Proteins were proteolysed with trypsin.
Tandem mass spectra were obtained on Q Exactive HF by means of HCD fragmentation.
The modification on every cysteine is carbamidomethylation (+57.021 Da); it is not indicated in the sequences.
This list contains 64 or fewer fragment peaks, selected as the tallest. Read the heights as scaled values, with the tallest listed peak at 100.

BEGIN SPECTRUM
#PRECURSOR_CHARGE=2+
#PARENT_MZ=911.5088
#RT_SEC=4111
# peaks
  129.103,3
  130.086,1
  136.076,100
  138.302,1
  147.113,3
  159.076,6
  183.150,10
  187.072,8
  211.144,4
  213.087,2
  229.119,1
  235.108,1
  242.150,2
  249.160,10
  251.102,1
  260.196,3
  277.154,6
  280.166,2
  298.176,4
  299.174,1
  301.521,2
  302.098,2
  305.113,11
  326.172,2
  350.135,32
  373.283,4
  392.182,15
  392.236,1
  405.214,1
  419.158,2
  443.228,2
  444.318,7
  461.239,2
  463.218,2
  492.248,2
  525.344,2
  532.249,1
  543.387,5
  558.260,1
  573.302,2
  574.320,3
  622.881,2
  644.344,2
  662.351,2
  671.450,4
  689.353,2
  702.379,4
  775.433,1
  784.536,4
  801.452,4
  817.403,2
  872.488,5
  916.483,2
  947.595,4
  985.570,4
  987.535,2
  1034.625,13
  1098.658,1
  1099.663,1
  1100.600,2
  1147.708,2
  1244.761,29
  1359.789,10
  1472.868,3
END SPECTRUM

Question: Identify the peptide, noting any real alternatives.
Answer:
  DAYLDPISYLQVALLK 99%

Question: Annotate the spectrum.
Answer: 147.113 is y1 | 260.196 is y2 | 373.283 is y3 | 444.318 is y4 | 543.387 is y5 | 671.450 is y6 | 784.536 is y7 | 947.595 is y8 | 1034.625 is y9 | 1147.708 is y10 | 1244.761 is y11 | 622.881 is y11^2 | 1359.789 is y12 | 1472.868 is y13 | 187.072 is b2 | 350.135 is b3 | 463.218 is b4 | 129.103 is y1-H2O | 130.086 is y1-NH3 | 159.076 is a2 | 183.150 is PI-CO internal | 211.144 is PI internal | 213.087 is DP internal | 229.119 is LD internal | 235.108 is AY internal | 242.150 is LQ internal | 249.160 is YL-CO internal | 251.102 is SY internal | 277.154 is YL internal | 280.166 is PIS-H2O internal | 298.176 is PIS internal | 326.172 is LDP internal | 392.182 is YLD internal | 405.214 is YLQ internal | 461.239 is PISY internal | 492.248 is SYLQ internal | 574.320 is PISYL internal | 702.379 is PISYLQ internal | 136.076 is imm Y

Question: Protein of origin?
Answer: Phosphoenolpyruvate carboxylase (ppc, A0ABY6I6E5), residues 859 to 874.

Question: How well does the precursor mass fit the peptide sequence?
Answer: Theoretical m/z = 911.5035, thus error = +5.8 ppm.